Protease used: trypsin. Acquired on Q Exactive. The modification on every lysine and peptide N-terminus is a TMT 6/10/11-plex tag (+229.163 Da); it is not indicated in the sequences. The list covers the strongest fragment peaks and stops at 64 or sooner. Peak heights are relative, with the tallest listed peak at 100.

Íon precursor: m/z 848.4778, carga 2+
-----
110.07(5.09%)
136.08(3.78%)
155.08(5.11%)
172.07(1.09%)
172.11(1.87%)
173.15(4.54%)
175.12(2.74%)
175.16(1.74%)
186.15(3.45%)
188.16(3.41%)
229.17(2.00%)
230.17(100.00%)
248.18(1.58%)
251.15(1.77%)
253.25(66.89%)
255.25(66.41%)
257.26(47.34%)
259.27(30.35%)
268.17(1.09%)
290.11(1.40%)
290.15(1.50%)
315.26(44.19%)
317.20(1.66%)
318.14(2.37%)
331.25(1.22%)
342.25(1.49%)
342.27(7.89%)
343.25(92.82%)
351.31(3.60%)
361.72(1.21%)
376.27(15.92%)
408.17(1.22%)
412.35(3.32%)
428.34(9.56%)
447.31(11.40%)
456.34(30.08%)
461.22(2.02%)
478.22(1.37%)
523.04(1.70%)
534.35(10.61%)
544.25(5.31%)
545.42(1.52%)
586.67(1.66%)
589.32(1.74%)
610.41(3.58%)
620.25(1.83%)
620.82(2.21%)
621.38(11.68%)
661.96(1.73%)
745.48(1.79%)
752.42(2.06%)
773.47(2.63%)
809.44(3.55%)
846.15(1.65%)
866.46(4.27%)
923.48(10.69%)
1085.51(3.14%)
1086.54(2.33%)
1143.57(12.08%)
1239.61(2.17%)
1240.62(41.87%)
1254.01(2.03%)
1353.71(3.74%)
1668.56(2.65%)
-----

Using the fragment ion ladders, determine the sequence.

The 2+ precursor at m/z 848.4778 corresponds to a neutral mass of 1694.941 Da.

Beginning at water plus a proton (19.018), read the y ions from the C-terminus:
y1 376.27: +357.25 = K(+229.16)
y2 447.31: +71.04 = A
y3 534.35: +87.04 = S
y4 621.38: +87.03 = S
y5 752.42: +131.04 = M
y6 809.44: +57.02 = G
y7 866.46: +57.02 = G
y8 923.48: +57.02 = G
y9 1086.54: +163.06 = Y
y10 1143.57: +57.03 = G
y11 1240.62: +97.05 = P
y12 1353.71: +113.09 = L/I
Taking the last y ion from MH+ leaves 342.24 = L/I with the terminal +229.16

Here is the b series, read from the N-terminus and starting from a proton (1.007):
b1 343.25: +342.24 = L/I with the terminal +229.16
b2 456.34: +113.09 = L/I
b4 610.41: +154.07 = possibly G + P
b5 773.47: +163.06 = Y

For the matched peptide, IIPGYGGGMSSAK, the calculated mass is 1694.943 Da. Telling L from I takes more than these masses.

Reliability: firm
Ion assignments:
136.08,immonium Y
155.08,int PG
172.07,int GGG
230.17,tag ion
268.17,int IPG
315.26,a1+
318.14,int PGY
343.25,b1+
376.27,y1+
428.34,a2+
447.31,y2+
456.34,b2+
534.35,y3+
610.41,b4+
620.82,y11++
621.38,y4+
745.48,a5+
752.42,y5+
773.47,b5+
809.44,y6+
866.46,y7+
923.48,y8+
1086.54,y9+
1143.57,y10+
1240.62,y11+
1353.71,y12+